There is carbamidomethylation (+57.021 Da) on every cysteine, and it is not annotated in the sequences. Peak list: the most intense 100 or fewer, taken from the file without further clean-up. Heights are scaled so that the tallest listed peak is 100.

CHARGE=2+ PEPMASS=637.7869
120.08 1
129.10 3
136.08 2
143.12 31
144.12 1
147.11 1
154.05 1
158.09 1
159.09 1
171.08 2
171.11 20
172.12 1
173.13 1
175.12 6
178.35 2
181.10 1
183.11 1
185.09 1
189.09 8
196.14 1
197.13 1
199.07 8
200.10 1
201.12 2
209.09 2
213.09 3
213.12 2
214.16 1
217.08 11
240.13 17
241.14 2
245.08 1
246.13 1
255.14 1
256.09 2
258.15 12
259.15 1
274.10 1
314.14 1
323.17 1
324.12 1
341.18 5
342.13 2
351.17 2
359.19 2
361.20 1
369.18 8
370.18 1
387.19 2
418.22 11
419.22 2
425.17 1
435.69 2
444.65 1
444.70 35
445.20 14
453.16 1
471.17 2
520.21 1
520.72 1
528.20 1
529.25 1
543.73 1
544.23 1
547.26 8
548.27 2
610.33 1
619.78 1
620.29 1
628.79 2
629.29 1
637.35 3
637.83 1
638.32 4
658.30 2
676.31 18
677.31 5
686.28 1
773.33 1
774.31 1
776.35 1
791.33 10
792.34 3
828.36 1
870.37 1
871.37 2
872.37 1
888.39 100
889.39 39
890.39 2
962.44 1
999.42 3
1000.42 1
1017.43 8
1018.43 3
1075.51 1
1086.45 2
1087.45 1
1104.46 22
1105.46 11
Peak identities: y1 +R at 175.12; y2 +W at 361.20; y3 +G at 418.22; y4 +E at 547.26; y5 +E at 676.31; y6 +D at 791.33; y7 +P at 888.39; y7++ at 444.70; y8 +E at 1017.43; y9 +S at 1104.46; b2 +GL at 171.11; b3 +S at 258.15; b4 +E at 387.19; y1-NH3 at 158.09; y4-H2O at 529.25; y5-H2O at 658.30; y6-H2O at 773.33; y6-NH3 at 774.31; y7-H2O at 870.37; y7-NH3 at 871.37; y7-H2O++ at 435.69; y8-H2O at 999.42; y9-H2O at 1086.45; y9-H2O++ at 543.73; b3-H2O at 240.13; b4-H2O at 369.18; a2 at 143.12; a4 at 359.19; prec-H2O++ at 628.79; internal-LS-CO at 173.13; internal-LS-H2O at 183.11; internal-PD-CO at 185.09; internal-SE-CO at 189.09; internal-SE-H2O at 199.07; internal-LS at 201.12; internal-PD at 213.09; internal-SE at 217.08; internal-DE at 245.08; internal-SEP at 314.14; internal-EPD-H2O at 324.12; internal-EPD at 342.13; internal-EPDE at 471.17; internal-PDEEG at 528.20; imm. W at 159.09; a2 13C at 144.12; b2 13C at 172.12; b3-H2O 13C at 241.14; b3 13C at 259.15; b4-H2O 13C at 370.18; y3 13C at 419.22; y7++ 13C at 445.20; y9-H2O++ 13C at 544.23; y4 13C at 548.27; prec-H2O++ 13C at 629.29; y5 13C at 677.31; y6 13C at 792.34; y7-NH3 13C at 872.37; y7 13C at 889.39; y7 13C2 at 890.39; y8-H2O 13C at 1000.42; y8 13C at 1018.43; y9-H2O 13C at 1087.45; y9 13C at 1105.46
Putative peptide: GLSEPDEEGWR
Probability: 99%
Other contenders: none found
Elemental formula: C54H79N15O21; Theoretical neutral mass: 1273.5575 Da; Error: +1.4 ppm; Share of listed intensity explained: 90%; Bond coverage: 9 of 10; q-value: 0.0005; Order not shown by the fragments: G1-L2

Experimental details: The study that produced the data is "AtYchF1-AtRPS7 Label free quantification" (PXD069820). Derived from Arabidopsis thaliana. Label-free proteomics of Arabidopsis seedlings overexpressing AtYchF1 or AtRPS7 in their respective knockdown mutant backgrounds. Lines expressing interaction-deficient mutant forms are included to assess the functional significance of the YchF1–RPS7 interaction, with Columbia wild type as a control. Experimental condition: material: whole seedlings; time: 11 days old. Proteolytic enzyme: trypsin. Acquisition details: instrument Orbitrap Fusion Lumos, fragmentation HCD.